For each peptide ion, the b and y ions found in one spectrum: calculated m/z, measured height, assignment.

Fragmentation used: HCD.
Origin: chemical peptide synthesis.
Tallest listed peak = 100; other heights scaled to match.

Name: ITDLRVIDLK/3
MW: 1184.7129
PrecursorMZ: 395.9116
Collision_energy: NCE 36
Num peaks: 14
147.1128 100 y1
215.1390 8 b2
260.1969 88 y2
330.1660 3 b3
375.2238 5 y3
428.7844 8 y7^2
488.3079 1 y4
536.8217 2 y9^2
587.3763 2 y5
698.4196 6 b6
743.4774 1 y6
856.5615 2 y7
926.5306 4 b8
971.5884 1 y8

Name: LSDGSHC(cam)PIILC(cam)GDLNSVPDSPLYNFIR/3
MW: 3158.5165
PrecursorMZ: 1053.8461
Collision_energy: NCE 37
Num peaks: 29
175.1190 13 y1
201.1234 3 b2
288.2030 3 y2
427.6767 1 b8^2
435.2714 4 y3
461.7609 3 y7^2
540.7607 3 b10^2
549.3143 5 y4
597.2627 8 b6
611.3168 2 y10^2
677.3181 1 b12^2
712.3777 8 y5
757.2933 30 b7
763.3423 1 b14^2
825.4617 3 y6
854.3461 8 b8
922.5145 17 y7
967.4302 26 b9
1009.5466 57 y8
1080.5143 27 b10
1124.5735 9 y9
1193.5983 14 b11
1221.6262 100 y10
1320.6947 4 y11
1353.6290 2 b12
1407.7267 5 y12
1521.7697 5 y13
1523.7235 1 y27^2
1525.6774 4 b14

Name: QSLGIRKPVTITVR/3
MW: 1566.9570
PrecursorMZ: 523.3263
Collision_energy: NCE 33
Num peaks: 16
175.1190 48 y1
216.0979 10 b2
274.1874 7 y2
329.1819 4 b3
375.2350 25 y3
393.2476 9 y7^2
488.3191 24 y4
535.3456 16 y9^2
589.3668 76 y5
591.8877 11 y10^2
620.3984 98 y11^2
676.9404 100 y12^2
688.4352 17 y6
720.4565 61 y13^2
785.4880 23 y7
913.5829 4 y8

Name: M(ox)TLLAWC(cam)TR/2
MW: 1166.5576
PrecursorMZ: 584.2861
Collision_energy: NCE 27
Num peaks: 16
175.1190 3 y1
249.0903 61 b2
276.1666 4 y2
347.1605 1 y5^2
362.1744 42 b3
403.7025 1 y6^2
436.1973 21 y3
460.2446 2 y7^2
475.2585 12 b4
546.2956 5 b5
622.2766 53 y4
693.3137 100 y5
732.3749 2 b6
806.3978 94 y6
919.4818 50 y7
1020.5295 11 y8

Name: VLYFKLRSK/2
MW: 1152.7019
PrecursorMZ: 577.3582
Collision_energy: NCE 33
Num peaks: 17
147.1128 12 y1
213.1598 57 b2
234.1448 5 y2
316.2161 6 y5^2
376.2231 14 b3
389.7503 22 y6^2
390.2459 17 y3
460.7895 3 b7^2
471.2820 80 y7^2
503.3300 44 y4
523.2915 1 b4
527.8240 48 y8^2
631.4250 63 y5
778.4934 88 y6
920.5717 2 b7
941.5567 100 y7
1054.6407 10 y8

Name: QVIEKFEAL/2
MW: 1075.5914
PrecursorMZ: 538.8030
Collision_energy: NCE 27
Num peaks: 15
132.1019 63 y1
203.1390 40 y2
228.1343 35 b2
332.1816 3 y3
341.2183 4 b3
425.2395 18 y7^2
470.2609 3 b4
473.2556 12 b8^2
479.2500 6 y4
607.3450 41 y5
736.3876 66 y6
849.4716 100 y7
874.4669 5 b7
945.5040 9 b8
948.5400 7 y8

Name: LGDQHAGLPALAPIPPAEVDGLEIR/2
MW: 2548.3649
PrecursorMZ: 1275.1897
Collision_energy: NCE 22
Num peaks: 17
175.1190 10 y1
288.2030 7 y2
551.2573 11 b5
587.3511 39 y5
622.2944 15 b6
679.3158 7 b7
792.3999 100 b8
801.4465 4 y7
960.4897 7 b10
1073.5739 21 b11
1132.6235 17 y22^2
1144.6110 43 b12
1195.6317 60 y11
1354.7478 42 b14
1405.7686 32 y13
1476.8057 22 y14
1757.9796 33 y17

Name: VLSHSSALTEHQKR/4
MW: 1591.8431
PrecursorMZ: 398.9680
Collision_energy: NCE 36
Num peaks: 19
175.1190 89 y1
213.1598 4 b2
284.6693 60 y4^2
303.2139 30 y2
399.7145 34 y6^2
431.2725 68 y3
431.8935 24 y11^3
456.2565 17 y7^2
460.9041 10 y12^3
491.7751 21 y8^2
535.2911 22 y9^2
568.3314 100 y4
578.8071 37 y10^2
697.3740 57 y5
798.4217 92 y6
911.5057 23 y7
982.5428 18 y8
1069.5748 9 y9
1156.6069 17 y10

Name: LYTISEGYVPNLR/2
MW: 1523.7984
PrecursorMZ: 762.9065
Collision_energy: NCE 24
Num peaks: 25
175.1190 4 y1
277.1547 25 b2
288.2030 1 y2
378.2024 37 b3
402.2459 1 y3
491.2864 5 b4
499.2987 100 y4
517.7669 3 y9^2
574.3090 3 y10^2
578.3184 4 b5
598.3671 28 y5
624.8328 6 y11^2
706.3644 2 y12^2
707.3610 3 b6
761.4304 19 y6
764.3825 3 b7
818.4519 65 y7
927.4458 4 b8
947.4945 30 y8
1026.5143 6 b9
1034.5265 92 y9
1147.6106 20 y10
1248.6583 27 y11
1350.6940 1 b12
1411.7216 1 y12